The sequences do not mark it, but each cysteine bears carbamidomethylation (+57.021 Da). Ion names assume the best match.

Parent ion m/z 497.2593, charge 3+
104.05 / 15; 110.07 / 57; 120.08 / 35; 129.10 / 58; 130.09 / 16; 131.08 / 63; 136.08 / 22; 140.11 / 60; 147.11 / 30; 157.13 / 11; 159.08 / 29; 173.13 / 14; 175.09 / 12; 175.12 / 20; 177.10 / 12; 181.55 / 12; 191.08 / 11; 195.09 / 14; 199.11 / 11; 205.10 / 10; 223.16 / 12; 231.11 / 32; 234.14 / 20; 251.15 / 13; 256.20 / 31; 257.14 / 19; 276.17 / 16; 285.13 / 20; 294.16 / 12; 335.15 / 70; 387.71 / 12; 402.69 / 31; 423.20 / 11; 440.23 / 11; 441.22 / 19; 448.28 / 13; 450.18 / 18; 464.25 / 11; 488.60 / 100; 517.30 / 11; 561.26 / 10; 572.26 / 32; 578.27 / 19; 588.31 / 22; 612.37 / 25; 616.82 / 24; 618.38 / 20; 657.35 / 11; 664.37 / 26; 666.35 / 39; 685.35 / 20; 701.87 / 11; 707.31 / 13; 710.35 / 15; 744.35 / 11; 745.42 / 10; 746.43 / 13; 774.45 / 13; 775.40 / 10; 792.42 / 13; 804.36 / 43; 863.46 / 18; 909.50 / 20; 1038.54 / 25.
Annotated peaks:
110.07 immonium H
129.10 y1-H2O
130.09 y1-NH3
131.08 a2
136.08 immonium Y
147.11 y1
159.08 b2
234.14 y2
294.16 int(VGH)
423.20 int(VGHE)
588.31 y9++
616.82 y10++
618.38 y5
657.35 y11-H2O++
666.35 y11++
701.87 y12++
746.43 y6
909.50 y7
1038.54 y8
First choice: SAVGHEYQSK[Propionyl]LSK, 75%

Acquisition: Species listed for the study: Escherichia coli and Homo sapiens. The study tests whether pre-fixing cells with 4% formaldehyde, optionally followed by Triton X-100 permeabilization, preserves cell structure and improves in situ protein labeling and crosslinking for crosslinking mass spectrometry. These runs are monovalent NHS-ester labeling experiments in A549 lung carcinoma cells, comparing live cells with formaldehyde-fixed and fixed plus permeabilized cells, to measure the percent of the proteome labeled. Conditions of this sample: strain: A549; material: cells; treatment: no fixation; dose: 1 mM labeling reagent; time: 30 min labeling; medium: Ham's F-12K with 10% FBS. The proteins had been digested by trypsin. Instrument used: Orbitrap Eclipse. Fragmentation used: HCD.